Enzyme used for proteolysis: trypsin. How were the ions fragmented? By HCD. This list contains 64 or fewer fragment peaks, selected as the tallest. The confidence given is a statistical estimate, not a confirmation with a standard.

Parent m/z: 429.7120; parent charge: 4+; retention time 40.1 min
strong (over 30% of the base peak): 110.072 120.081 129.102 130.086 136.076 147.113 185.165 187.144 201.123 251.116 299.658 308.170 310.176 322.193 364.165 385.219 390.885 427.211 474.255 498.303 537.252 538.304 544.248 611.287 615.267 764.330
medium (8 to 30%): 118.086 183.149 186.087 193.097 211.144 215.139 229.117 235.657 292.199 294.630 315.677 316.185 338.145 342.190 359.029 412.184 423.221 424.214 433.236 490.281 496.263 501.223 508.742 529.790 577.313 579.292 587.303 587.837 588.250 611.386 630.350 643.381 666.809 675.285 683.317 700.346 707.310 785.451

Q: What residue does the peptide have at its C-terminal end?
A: Lysine (K)

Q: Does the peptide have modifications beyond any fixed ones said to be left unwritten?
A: No modifications to list.

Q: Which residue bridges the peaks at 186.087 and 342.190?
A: That is a gap of 156.103, so it matches arginine (R) (residue mass 156.101).

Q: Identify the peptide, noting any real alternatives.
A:
  GQRPGFGYGGRASDYK [very strong, 99%]

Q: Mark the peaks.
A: imm(F) (120.081); y_1-H2O (129.102); y_1-NH3 (130.086); imm(Y) (136.076); y_1 (147.113); b_2 (186.087); y_2 (310.176); b_3 (342.190); y_8++ (427.211); b_5 (496.263); y_9++ (508.742); y_10++ (537.252); b_7-NH3 (683.317); b_7 (700.346)